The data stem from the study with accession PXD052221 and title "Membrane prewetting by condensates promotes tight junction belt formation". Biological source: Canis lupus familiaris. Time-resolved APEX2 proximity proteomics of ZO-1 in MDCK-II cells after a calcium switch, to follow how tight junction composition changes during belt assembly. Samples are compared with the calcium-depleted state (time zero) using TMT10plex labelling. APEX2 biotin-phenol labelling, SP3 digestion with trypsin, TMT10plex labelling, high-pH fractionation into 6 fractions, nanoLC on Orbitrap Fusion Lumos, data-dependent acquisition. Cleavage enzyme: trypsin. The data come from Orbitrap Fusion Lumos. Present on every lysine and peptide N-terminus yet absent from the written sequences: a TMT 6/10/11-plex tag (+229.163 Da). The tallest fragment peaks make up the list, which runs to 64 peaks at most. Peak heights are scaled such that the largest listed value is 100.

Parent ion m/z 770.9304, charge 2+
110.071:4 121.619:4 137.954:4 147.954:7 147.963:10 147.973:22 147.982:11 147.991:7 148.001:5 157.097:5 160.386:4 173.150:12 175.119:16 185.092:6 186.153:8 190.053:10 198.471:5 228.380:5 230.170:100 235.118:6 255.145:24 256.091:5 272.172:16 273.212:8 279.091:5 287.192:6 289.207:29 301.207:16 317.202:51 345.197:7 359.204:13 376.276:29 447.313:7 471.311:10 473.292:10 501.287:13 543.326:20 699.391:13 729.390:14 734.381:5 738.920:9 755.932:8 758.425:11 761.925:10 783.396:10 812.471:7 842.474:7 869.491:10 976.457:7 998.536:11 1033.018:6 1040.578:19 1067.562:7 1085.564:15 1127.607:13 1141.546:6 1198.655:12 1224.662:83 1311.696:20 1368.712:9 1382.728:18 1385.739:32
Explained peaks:
y1 +R: 175.119
y2 +P: 272.172
y5 +SLA: 543.326
y7 +GE: 729.390
y8 +L: 842.474
y10 +PT: 1040.578
y11 +S: 1127.607
y12 +P: 1224.662
b1 +S: 317.202
b3 +PS: 501.287
b5 +PT: 699.391
b6 +L: 812.471
b7 +G: 869.491
b8 +E: 998.536
b9 +S: 1085.564
b10 +L: 1198.655
y2-NH3: 255.145
b9-H2O: 1067.562
a1: 289.207
a3: 473.292
precursor-H2O++: 761.925
int. PS-CO: 157.097
int. PS: 185.092
cleaved tag: 230.170
Sequences that fit:
1) SPSPTLGESLAPR: 99%
Mods: only the fixed ones
Error: +0.2 ppm
Share of listed intensity explained: 58%
Precursor neutral mass: 1539.846 Da